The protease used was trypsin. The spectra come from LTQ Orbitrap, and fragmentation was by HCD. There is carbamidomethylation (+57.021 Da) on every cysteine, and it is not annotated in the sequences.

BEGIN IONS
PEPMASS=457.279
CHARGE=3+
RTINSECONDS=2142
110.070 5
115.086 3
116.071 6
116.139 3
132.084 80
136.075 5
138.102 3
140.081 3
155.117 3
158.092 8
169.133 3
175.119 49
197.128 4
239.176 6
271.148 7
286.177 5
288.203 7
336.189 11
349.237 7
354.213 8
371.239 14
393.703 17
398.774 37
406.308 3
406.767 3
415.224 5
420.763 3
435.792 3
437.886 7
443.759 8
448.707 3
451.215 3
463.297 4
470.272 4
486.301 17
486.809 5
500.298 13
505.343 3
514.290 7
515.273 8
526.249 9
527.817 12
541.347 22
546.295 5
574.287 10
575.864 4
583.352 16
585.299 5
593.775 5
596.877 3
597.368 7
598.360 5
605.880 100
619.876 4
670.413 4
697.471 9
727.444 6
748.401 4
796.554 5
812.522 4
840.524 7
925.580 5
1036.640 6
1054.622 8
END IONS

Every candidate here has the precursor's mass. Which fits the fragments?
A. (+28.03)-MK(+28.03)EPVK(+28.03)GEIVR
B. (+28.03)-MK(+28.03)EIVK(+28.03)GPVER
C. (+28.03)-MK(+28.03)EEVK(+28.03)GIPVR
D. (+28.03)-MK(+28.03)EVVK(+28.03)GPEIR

(+28.03)-MK(+28.03)EEVK(+28.03)GIPVR, option C. In terms of matched b and y ions, the counts are 7 for A, 7 for B, 16 for C and 10 for D.

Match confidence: 90%
Interpreted peaks: [(132.084, "a1"), (158.092, "y1-NH3"), (169.133, "PV-CO internal"), (175.119, "y1"), (197.128, "PV internal"), (286.177, "K(+28.03)E internal"), (349.237, "y6^2"), (354.213, "y3-NH3"), (371.239, "y3"), (398.774, "y7^2"), (443.759, "b7^2"), (463.297, "y8^2"), (500.298, "b8^2"), (514.290, "K(+28.03)EEV internal"), (527.817, "y9^2"), (541.347, "y5"), (546.295, "a4"), (574.287, "b4"), (596.877, "y10-H2O^2"), (597.368, "y10-NH3^2"), (598.360, "b10^2"), (605.880, "y10^2"), (697.471, "y6"), (796.554, "y7"), (925.580, "y8"), (1054.622, "y9")]